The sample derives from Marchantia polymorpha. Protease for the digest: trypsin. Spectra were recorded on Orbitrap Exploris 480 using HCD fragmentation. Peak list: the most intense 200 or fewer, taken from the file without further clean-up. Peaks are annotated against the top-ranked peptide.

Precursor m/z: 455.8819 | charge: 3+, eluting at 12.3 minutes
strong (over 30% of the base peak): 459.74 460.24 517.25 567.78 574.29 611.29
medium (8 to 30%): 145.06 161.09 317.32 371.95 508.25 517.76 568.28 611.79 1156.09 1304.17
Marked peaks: 574.29 y6, 459.74 y9++, 517.25 y10++, 567.78 y11++, 611.29 y12++, 145.06 b2, 508.25 y10-H2O++, 460.24 y9++ isotope, 517.76 y10++ isotope, 568.28 y11++ isotope, 611.79 y12++ isotope
ID: GSSTDTSRPSTGGR [90%]
Elemental formula: C51H88N20O24; Monoisotopic mass: 1364.6280 Da; Precursor error: -3.0 ppm; Bond coverage: 5 of 13; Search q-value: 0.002; Residues the ladder does not order: G1-S2, T6-R8, P9-R14